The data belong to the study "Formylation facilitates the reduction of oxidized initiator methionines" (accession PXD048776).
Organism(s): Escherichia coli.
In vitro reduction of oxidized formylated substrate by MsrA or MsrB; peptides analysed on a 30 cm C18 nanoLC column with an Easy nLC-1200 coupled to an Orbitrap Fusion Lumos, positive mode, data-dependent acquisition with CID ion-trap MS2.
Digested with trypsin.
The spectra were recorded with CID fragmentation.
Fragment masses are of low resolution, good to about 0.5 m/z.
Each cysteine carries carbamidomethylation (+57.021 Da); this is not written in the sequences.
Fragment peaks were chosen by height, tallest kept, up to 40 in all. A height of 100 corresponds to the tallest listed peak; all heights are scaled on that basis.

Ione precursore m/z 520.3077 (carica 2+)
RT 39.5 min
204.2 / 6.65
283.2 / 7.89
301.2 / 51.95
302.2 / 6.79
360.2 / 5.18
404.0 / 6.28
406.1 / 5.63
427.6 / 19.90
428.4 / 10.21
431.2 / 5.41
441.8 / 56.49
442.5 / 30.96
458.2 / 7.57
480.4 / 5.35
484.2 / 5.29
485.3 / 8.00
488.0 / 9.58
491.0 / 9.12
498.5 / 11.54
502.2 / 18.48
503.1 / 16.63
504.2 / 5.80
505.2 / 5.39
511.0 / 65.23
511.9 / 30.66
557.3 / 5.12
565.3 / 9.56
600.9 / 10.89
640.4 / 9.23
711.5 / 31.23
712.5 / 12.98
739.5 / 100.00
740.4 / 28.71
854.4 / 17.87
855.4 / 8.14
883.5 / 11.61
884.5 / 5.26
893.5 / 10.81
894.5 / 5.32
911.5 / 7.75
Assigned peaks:
| m/z | ion |
|---|---|
| 739.5 | b6 |
| 511.0 | p-H2O++ |
| 301.2 | y3 |
| 740.4 | b6 M+1 |
| 883.5 | y8 |
| 893.5 | b8 |
| 640.4 | b5 |
| 283.2 | y3-H2O |
| 204.2 | y2 |
| 480.4 | b4 |
| 894.5 | b8 M+1 |
| 884.5 | y8 M+1 |
Possible sequences:
1. RPLLCVPGK | confident
PTMs: only the fixed ones | Molecular formula: C46H82N14O11S | Monoisotopic mass: 1038.6008 Da | Precursor mass error: +0.0 ppm | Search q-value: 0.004 | Organism: Escherichia coli | Residues whose order the peaks leave open: P2-L4